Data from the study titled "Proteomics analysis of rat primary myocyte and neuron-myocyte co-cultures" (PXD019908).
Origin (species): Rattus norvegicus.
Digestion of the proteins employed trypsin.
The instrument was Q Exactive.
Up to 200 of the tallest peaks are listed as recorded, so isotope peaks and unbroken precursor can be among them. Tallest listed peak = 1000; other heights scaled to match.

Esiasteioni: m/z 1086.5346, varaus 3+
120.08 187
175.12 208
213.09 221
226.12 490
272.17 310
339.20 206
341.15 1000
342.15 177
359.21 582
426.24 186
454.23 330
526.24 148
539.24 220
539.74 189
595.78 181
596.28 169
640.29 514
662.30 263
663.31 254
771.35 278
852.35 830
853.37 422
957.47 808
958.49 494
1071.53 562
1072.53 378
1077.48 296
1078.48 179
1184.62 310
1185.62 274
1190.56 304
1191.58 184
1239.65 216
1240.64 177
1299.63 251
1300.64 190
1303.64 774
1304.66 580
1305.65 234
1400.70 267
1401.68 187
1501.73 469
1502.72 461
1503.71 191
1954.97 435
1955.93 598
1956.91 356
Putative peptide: M(ox)QHLNPDPQLIPDQITTDINPEC(cam)LVSPR
How sure: near certain
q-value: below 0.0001; Source protein: FERM domain containing kindlin 2 (Fermt2, A0A8I6G699); Residues: 745-772; Protein's organism: Rattus norvegicus; Order not shown by the fragments: M1-L4, P6-D7, P8-Q9, D13-I15, P21-V25
Fragment matches: y1+ at 175.12, int. PD at 213.09, int. PQ at 226.12, y2+ at 272.17, int. PQL at 339.20, int. DPQ at 341.15, y3+ at 359.21, b4+ at 526.24, b9++ at 539.24, b9++ M+1 at 539.74, b10++ at 595.78, b10++ M+1 at 596.28, b5+ at 640.29, b7+ at 852.35, y8+ at 957.47, y9+ at 1071.53, y9+ M+1 at 1072.53, b9+ at 1077.48, b9+ M+1 at 1078.48, y10+ at 1184.62, y10+ M+1 at 1185.62, b10+ at 1190.56, b11-CH4SO+ at 1239.65, y11+ at 1299.63, b11+ at 1303.64, b12+ at 1400.70, y13+ at 1501.73, y13+ M+1 at 1502.72, y13+ M+2 at 1503.71, y17+ at 1954.97